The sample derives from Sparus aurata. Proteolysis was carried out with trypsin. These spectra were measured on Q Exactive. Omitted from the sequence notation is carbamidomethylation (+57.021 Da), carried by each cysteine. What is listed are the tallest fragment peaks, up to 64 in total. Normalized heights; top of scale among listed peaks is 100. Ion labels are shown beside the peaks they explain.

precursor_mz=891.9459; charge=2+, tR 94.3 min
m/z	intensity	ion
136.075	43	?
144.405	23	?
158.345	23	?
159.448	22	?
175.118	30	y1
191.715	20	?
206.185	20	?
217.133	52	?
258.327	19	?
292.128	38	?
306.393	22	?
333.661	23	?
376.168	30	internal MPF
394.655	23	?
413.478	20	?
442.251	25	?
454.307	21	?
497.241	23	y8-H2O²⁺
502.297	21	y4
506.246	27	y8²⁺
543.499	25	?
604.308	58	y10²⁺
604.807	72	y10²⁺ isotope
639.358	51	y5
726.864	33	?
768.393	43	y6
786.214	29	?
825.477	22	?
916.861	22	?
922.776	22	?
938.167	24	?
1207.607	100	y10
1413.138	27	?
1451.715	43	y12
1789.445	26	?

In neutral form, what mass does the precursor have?
It is 1781.877 Da, since (m/z − 1.00728) × 2 gives that value.

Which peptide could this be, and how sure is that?
VTMPFPVQDEHVLDR
Estimated probability: 0.99
Competing matches: none found

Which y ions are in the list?
y1, y4, y5, y6, y8, y10 and y12.

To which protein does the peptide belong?
Urocanate hydratase (UROC1, A0A671VXR9), residues 673 to 687.

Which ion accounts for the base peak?
m/z 1207.607 corresponds to y10, i.e. the last 10 residues (PVQDEHVLDR), charge 1+.

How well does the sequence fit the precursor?
The error is +0.1 ppm, given a calculated m/z of 891.9458.